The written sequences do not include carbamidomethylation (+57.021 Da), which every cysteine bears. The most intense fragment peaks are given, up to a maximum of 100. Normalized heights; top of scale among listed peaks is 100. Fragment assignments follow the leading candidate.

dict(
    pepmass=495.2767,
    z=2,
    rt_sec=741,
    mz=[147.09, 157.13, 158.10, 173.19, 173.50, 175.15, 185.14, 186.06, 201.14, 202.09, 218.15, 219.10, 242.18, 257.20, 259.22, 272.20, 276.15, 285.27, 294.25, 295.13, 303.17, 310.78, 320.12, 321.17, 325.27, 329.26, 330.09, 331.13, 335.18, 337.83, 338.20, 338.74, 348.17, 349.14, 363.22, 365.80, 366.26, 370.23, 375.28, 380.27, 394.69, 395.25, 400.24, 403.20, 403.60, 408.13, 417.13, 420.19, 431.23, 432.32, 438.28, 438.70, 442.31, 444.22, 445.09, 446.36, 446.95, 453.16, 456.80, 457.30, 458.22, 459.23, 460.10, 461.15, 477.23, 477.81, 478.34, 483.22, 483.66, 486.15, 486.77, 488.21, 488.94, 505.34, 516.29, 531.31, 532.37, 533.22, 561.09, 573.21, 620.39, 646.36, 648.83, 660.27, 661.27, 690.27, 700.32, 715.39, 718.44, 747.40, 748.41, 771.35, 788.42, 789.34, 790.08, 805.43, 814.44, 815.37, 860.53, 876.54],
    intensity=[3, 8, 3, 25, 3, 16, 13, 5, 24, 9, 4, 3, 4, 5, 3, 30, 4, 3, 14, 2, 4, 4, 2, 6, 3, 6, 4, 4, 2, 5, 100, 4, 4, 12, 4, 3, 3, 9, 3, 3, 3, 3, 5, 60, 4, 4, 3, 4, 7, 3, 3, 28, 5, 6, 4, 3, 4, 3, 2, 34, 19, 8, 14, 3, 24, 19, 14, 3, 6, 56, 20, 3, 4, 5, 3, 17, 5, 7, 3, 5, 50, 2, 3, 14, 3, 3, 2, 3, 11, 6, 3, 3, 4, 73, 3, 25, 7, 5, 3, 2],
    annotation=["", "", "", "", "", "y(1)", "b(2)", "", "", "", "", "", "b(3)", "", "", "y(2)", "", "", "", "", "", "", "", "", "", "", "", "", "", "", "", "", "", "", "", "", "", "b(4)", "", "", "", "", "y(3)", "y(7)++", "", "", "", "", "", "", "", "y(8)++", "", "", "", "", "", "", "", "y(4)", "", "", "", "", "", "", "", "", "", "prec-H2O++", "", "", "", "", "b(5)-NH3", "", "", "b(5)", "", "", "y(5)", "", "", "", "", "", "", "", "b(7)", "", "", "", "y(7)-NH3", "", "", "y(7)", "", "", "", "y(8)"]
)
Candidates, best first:
1. LAGQYGKPR, probability 0.99
Modifications: none | Mass error: -6.6 ppm | From protein: Phospho-2-dehydro-3-deoxyheptonate aldolase (AB1Y20_015825, A0AB34K1K0) | Location: 120-128 | Species: Prymnesium parvum | Residues the ladder does not order: none

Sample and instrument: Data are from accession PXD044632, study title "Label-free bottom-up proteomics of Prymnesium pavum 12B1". Organism of origin: Prymnesium parvum. Conditions of this sample: strain: 12B1; material: lyophilized cell pellet; extract: tryptic peptides (urea/SDS lysate). The digest was prepared with trypsin. Peptides were fragmented with CID and the spectra were recorded on Orbitrap Fusion. The fragment scans are low resolution (about ±0.5 m/z).